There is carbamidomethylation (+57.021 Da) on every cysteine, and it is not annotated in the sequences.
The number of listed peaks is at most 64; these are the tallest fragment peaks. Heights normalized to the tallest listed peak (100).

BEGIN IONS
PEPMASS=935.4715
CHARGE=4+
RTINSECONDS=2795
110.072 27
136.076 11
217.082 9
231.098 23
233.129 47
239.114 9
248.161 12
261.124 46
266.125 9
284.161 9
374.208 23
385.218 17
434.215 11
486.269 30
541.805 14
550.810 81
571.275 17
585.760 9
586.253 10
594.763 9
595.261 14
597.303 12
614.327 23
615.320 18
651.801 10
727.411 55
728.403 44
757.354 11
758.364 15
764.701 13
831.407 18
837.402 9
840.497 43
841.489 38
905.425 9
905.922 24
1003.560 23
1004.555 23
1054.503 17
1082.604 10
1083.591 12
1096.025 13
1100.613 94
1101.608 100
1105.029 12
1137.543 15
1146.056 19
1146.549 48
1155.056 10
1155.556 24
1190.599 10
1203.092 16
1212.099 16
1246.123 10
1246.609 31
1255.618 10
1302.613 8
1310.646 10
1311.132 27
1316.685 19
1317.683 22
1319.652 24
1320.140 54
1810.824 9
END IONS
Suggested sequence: PAHGAHWTEN[Deamidated]SLGNSLHPTVTTISEPYIIQTHTK
Estimated probability: 80%
Other candidates: PAHGAHWTENSLGN[Deamidated]SLHPTVTTISEPYIIQTHTK, probability 15%
Protein's organism: Homo sapiens
Observed mass: 3737.857 Da
Peak annotations under the best match: 1101.608 -> y9 iso1, 1100.613 -> y9, 550.810 -> y9^2, 727.411 -> y6, 1320.140 -> b25^2, 1146.549 -> b22-H2O^2, 233.129 -> internal PY-CO, 261.124 -> internal PY, 840.497 -> y7, 1246.609 -> b24-H2O^2, 486.269 -> y4, 110.072 -> immonium H, 1311.132 -> b25-H2O^2, 1155.556 -> b22^2, 905.922 -> b17^2, 614.327 -> y5, 1004.555 -> y8 iso1, 231.098 -> internal TE, 1003.560 -> y8, 374.208 -> internal PYI, 1317.683 -> y11 iso1, 1316.685 -> y11, 1054.503 -> b20^2, 571.275 -> b6, 385.218 -> y3, 1212.099 -> b23^2, 1203.092 -> b23-H2O^2, 595.261 -> b11^2, 541.805 -> y9-H2O^2, 1096.025 -> b21-H2O^2, 597.303 -> y5-NH3, 1105.029 -> b21^2, 248.161 -> y2, 1083.591 -> y9-NH3, 434.215 -> b5, 136.076 -> immonium Y, 757.354 -> b7, 651.801 -> b12^2, 1255.618 -> b24^2, 1082.604 -> y9-H2O, 586.253 -> b11-H2O^2, 837.402 -> b16^2, 1810.824 -> b17, 239.114 -> internal TH, 217.082 -> internal SE, 266.125 -> internal AHG

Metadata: Sample from Homo sapiens. The proteins underwent trypsin digestion. The data were collected using HCD fragmentation.